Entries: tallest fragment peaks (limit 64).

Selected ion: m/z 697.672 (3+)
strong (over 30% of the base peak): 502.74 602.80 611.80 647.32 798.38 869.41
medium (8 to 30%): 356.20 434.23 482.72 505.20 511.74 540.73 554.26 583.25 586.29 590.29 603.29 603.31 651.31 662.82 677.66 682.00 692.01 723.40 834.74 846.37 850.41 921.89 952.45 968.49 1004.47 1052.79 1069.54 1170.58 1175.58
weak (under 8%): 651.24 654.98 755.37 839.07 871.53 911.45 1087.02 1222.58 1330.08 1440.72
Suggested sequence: YETDKAAAATTVAFNAGDFK
Reliability: 90%
Other possibilities: none in contention
Chemical formula: C93H139N23O32
Calculated monoisotopic mass: 2089.9956 Da
Intensity explained: 59%
Backbone bonds with an ion: 7 of 19
Order not fixed by the main ion series: Y1-A8, N15-K20
Peak identities:
502.74: b10-H2O²⁺
511.74: b10²⁺
602.80: b12-H2O²⁺
603.29: b12-NH3²⁺
611.80: b12²⁺
647.32: b13²⁺
651.31: y6
798.38: y7
850.41: b8
869.41: y8
968.49: y9
1004.47: b10-H2O
1069.54: y10
1170.58: y11
1222.58: b12
1440.72: b14

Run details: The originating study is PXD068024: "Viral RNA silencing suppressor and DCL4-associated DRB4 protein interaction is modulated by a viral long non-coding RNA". This one is from Nicotiana benthamiana. The sample: material: leaf; treatment: TurboID-EYFP-p14 (bait); extract: streptavidin enrichment of biotinylated proteins; dose: 200 µM biotin; time: 40 h post-infiltration plus 6 h biotin; method: timsTOF Pro 2, DDA. The proteins underwent trypsin digestion.